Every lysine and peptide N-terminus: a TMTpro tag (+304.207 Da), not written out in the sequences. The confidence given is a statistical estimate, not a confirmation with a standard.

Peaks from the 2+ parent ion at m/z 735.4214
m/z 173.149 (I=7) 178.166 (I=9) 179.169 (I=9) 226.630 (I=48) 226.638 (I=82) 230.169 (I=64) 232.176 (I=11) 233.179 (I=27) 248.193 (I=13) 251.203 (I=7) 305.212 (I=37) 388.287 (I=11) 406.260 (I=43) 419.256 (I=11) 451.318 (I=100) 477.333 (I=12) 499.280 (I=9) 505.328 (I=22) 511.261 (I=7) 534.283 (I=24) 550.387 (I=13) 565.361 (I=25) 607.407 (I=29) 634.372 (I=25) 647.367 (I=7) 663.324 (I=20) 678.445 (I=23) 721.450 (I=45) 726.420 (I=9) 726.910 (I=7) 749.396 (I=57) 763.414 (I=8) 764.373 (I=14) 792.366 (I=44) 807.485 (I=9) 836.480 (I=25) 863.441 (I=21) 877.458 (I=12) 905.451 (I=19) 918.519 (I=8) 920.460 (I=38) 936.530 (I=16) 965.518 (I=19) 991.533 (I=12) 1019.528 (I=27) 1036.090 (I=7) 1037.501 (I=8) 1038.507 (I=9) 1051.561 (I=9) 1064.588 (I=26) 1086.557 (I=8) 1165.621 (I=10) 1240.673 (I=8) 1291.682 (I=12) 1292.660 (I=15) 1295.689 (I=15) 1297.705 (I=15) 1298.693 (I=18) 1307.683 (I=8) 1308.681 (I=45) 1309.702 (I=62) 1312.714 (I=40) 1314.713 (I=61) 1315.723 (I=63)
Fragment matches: y(1) +K = 451.318, y(2) +V = 550.387, y(3) +G = 607.407, y(4) +N = 721.450, y(5) +D = 836.480, y(6) +E = 965.518, y(7) +V = 1064.588, b(1) +T = 406.260, b(2) +V = 505.328, b(3) +E = 634.372, b(4) +D = 749.396, b(5) +N = 863.441, b(6) +G = 920.460, b(7) +V = 1019.528, a(2) = 477.333, a(7) = 991.533, precursor-H2O^2+ = 726.420, precursor-NH3^2+ = 726.910, whole tag = 305.212
Peptide call: TVEDNGVK - confident, 99%
Mods: only the fixed ones
Calculated monoisotopic mass: 1468.8383 Da
Matched intensity: 37%
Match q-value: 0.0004
Observed mass: 1468.828 Da
Order not fixed by the main ion series: none

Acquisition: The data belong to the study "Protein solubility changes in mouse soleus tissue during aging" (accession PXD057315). Sample from Mus musculus. The sample: run type: fraction series; material: soleus muscle; fraction: 54. Proteins were digested with trypsin. Precursors were fragmented using HCD; instrument: Orbitrap Exploris 480.